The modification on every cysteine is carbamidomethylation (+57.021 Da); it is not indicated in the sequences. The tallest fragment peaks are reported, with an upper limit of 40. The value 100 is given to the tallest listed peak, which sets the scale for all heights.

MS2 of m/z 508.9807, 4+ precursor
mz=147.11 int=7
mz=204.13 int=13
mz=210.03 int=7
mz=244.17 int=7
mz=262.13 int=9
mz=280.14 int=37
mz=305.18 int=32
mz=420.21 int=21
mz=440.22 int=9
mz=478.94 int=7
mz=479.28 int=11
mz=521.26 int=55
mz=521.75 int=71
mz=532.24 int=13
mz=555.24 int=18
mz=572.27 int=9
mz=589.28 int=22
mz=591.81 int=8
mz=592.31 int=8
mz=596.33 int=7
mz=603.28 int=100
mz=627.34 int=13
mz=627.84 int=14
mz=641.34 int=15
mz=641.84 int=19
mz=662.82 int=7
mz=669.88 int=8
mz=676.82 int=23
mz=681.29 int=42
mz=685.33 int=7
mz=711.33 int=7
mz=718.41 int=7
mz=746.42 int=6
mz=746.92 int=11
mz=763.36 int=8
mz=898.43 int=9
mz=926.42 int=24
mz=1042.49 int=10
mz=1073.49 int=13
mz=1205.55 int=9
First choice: AAHPNMRTYYFCTDTGK (prob. 99%)
Calculated mass: 2031.8931 Da
Matched intensity: 62%
Bond coverage: 10 of 16
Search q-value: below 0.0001
Residues whose order the peaks leave open: A1-H3, P4-T8
Assigned peaks:
- 147.11: y1
- 204.13: y2
- 262.13: b3-H2O
- 280.14: b3
- 305.18: y3
- 420.21: y4
- 440.22: b8++
- 521.26: y5
- 521.75: b9++
- 603.28: b10++
- 676.82: b11++
- 681.29: y6
- 763.36: PNMRTY internal
- 1042.49: b9
- 1205.55: b10

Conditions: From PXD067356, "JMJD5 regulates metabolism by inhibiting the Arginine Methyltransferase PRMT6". Species listed for the study: Homo sapiens and Mus musculus. Experimental condition: genotype: JMJD5 wild type. The digesting enzyme was trypsin. Which instrument and fragmentation? Orbitrap Fusion Lumos and HCD.